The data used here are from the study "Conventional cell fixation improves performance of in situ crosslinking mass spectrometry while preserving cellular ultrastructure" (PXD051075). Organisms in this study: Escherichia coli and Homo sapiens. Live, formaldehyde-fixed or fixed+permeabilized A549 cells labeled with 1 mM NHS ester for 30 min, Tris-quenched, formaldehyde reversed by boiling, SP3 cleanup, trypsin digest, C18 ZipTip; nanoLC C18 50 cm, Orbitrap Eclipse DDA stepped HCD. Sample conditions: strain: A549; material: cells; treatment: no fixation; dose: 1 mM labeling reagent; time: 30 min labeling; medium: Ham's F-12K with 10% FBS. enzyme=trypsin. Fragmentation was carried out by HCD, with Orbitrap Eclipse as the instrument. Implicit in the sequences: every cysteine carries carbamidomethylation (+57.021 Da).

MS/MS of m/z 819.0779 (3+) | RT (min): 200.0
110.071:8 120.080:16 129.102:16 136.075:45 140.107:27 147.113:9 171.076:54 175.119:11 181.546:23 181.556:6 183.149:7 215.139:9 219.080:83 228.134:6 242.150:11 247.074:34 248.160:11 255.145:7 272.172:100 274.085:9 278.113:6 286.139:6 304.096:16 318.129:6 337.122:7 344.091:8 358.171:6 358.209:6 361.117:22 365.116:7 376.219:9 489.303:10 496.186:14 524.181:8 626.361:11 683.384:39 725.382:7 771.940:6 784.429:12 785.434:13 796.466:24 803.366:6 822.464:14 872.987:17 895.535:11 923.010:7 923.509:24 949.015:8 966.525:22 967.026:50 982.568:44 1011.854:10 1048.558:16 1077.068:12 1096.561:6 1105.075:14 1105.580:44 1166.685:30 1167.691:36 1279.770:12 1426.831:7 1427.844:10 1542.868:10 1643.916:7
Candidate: DMGGYSTTTDFIK[Propionyl]SVIGHLQTK
Confidence: probable
Modifications: propionylation on K13
Monoisotopic mass: 2454.2101 Da
Precursor mass error: +0.7 ppm
Share of listed intensity explained: 57%
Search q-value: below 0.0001
Source protein: Isocitrate dehydrogenase [NAD] subunit beta, mitochondrial (IDH3B, O43837)
Observed mass: 2454.212 Da
Residues whose order the peaks leave open: D1-M2, T7-D10
Explained peaks: 147.113 = y1, 248.160 = y2, 376.219 = y3, 489.303 = y4, 626.361 = y5, 683.384 = y6, 796.466 = y7, 895.535 = y8, 982.568 = y9, 1166.685 = y10, 1279.770 = y11, 1426.831 = y12, 923.010 = y16^2+, 966.525 = y17^2+, 1105.075 = y20^2+, 247.074 = b2, 304.096 = b3, 361.117 = b4, 524.181 = b5, 129.102 = y1-H2O, 358.209 = y3-H2O, 1096.561 = y20-NH3^2+, 219.080 = a2, 496.186 = a5, 242.150 = internal-LQ, 278.113 = internal-GGY, 318.129 = internal-TTD, 110.071 = immonium H, 120.080 = immonium F, 136.075 = immonium Y, 967.026 = y17^2+ isotope, 1167.691 = y10 isotope, 1427.844 = y12 isotope